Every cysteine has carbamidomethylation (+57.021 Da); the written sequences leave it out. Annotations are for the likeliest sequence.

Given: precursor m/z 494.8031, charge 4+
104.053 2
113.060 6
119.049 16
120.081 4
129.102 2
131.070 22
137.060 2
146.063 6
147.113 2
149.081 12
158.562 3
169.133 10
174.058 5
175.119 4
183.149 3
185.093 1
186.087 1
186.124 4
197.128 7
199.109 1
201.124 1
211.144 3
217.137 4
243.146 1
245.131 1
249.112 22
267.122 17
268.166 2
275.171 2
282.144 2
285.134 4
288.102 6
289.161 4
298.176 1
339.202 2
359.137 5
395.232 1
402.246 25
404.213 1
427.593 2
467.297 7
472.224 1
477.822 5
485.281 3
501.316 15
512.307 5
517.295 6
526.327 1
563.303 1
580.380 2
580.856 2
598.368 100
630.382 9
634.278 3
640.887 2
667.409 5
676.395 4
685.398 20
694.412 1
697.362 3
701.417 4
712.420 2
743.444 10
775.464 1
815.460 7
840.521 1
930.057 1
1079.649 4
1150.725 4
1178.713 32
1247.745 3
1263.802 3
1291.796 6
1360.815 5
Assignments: y1 +R = 175.119, y2 +N = 289.161, y3 +L = 402.246, y4 +V = 501.316, y5 +P = 598.368, y6 +S = 685.398, b2 +VP = 197.128, b3 +T = 298.176, b5 +TL = 512.307, b7 +SI = 712.420, b8 +K = 840.521, b12 = 1178.713, b13 +I = 1291.796, y12-NH3 = 1247.745, y18-H2O++ = 930.057, b7-H2O = 694.412, b12-H2O++ = 580.856, b14-H2O = 1360.815, a2 = 169.133, a12 = 1150.725, a13 = 1263.802, internal-PL-CO = 183.149, internal-SP = 185.093, internal-PT = 199.109, internal-LS = 201.124, internal-PL = 211.144, internal-PLG = 268.166, internal-PLGA = 339.202
Candidate peptides:
* VPTTLSIKPLGAISPVLNR	99%
Modified residues: none
Elemental formula: C90H158N24O25
Bond coverage: 12 of 18
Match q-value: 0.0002
Residues the ladder does not order: V1-P2, T4-L5, S6-I7, P9-A12

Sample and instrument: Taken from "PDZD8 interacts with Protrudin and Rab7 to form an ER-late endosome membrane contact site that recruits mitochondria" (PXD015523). Derived from Homo sapiens. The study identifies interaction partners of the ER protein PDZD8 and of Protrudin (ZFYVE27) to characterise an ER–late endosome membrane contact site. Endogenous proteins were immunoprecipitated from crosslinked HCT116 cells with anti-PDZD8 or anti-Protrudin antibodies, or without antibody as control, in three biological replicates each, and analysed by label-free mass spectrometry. Sample details: strain: HCT116; material: cells; treatment: DSP crosslinking; extract: immunoprecipitation, on-bead tryptic digest. Protease used: trypsin. Acquisition was done on Q Exactive Plus. Processing: isotope clusters collapsed and converted to charge 1; other peaks left as measured.